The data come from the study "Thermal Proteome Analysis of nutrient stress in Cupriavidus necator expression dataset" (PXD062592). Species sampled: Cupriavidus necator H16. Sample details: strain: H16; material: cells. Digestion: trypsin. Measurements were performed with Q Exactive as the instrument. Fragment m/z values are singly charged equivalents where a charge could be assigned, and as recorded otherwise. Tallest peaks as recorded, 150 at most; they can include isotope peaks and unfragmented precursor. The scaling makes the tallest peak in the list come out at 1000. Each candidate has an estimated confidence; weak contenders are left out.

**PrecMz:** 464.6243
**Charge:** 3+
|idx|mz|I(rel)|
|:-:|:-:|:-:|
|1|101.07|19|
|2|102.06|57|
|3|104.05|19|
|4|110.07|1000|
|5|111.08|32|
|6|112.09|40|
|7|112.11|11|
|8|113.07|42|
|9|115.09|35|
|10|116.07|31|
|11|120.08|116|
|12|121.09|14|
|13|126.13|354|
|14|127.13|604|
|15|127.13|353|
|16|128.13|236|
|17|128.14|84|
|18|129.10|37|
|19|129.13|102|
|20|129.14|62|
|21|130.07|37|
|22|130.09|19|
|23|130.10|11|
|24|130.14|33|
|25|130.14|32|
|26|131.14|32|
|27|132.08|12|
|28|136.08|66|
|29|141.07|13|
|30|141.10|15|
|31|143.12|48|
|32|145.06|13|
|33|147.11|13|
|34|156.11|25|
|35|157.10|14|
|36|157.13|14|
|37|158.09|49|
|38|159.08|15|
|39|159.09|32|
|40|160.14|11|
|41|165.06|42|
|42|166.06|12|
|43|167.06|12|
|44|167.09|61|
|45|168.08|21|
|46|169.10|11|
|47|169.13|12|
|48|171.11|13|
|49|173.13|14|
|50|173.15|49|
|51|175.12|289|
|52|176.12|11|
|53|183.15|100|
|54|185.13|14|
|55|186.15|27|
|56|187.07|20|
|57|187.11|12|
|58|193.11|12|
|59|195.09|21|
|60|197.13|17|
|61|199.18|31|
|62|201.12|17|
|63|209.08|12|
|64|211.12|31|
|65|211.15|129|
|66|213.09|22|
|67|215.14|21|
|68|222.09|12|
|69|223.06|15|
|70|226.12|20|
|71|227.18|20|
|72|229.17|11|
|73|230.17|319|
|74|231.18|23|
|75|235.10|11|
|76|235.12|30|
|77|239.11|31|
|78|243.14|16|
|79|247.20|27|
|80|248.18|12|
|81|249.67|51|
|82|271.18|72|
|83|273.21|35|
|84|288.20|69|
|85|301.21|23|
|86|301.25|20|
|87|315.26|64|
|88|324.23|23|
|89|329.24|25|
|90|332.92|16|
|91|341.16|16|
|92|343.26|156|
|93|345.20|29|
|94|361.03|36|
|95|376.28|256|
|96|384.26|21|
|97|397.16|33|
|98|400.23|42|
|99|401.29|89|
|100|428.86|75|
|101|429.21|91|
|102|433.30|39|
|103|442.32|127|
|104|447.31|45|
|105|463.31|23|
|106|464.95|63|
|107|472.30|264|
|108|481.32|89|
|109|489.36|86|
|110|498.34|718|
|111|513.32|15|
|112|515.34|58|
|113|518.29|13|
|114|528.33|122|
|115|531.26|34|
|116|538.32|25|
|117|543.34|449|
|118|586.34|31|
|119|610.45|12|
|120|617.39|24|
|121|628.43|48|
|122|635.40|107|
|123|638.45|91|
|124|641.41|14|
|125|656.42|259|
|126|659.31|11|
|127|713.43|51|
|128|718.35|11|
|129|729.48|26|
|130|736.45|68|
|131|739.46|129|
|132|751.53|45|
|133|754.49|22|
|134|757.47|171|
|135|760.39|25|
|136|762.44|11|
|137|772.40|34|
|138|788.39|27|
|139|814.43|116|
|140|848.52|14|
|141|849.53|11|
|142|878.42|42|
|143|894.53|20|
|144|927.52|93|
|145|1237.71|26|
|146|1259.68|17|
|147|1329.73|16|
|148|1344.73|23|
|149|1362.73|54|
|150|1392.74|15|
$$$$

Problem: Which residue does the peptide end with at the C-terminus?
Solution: That is arginine (R).

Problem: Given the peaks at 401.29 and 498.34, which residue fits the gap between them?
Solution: Difference 97.05, in line with proline (P) (residue mass 97.05).

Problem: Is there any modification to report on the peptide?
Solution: Yes: a TMT 6/10/11-plex tag on the N-terminus.

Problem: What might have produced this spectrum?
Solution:
1. (tmt)-LEAITHPLIR	99%

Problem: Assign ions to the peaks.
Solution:
m/z 102.06: immonium E
m/z 110.07: immonium H
m/z 111.08: immonium H M+1
m/z 112.09: immonium R-NH3
m/z 126.13: reporter
m/z 127.13: reporter
m/z 127.13: reporter
m/z 128.13: reporter
m/z 128.14: reporter
m/z 129.13: reporter
m/z 129.14: reporter
m/z 130.14: reporter
m/z 130.14: reporter
m/z 131.14: reporter
m/z 157.13: internal AI-CO
m/z 158.09: y1-NH3
m/z 175.12: y1
m/z 176.12: y1 M+1
m/z 183.15: internal PL-CO
m/z 185.13: internal AI
m/z 197.13: internal IT-H2O
m/z 199.18: internal LI-CO
m/z 211.12: internal TH-CO
m/z 211.15: internal PL
m/z 215.14: internal IT
m/z 227.18: internal LI
m/z 230.17: cleaved tag
m/z 231.18: cleaved tag M+1
m/z 235.12: internal HP
m/z 239.11: internal TH
m/z 249.67: y4(2+)
m/z 271.18: y2-NH3
m/z 288.20: y2
m/z 315.26: a1
m/z 324.23: internal PLI
m/z 343.26: b1
m/z 384.26: y3-NH3
m/z 401.29: y3
m/z 472.30: b2
m/z 481.32: y4-NH3
m/z 498.34: y4
m/z 515.34: a3
m/z 543.34: b3
m/z 628.43: a4
m/z 635.40: y5
m/z 656.42: b4
m/z 729.48: a5
m/z 736.45: y6
m/z 739.46: b5-H2O
m/z 757.47: b5
m/z 894.53: b6

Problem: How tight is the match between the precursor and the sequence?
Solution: Calculation gives m/z 464.6239, hence an error of +0.8 ppm.

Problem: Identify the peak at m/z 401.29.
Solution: You are looking at y3 at m/z 401.29, which corresponds to the last 3 residues (LIR), charge 1+.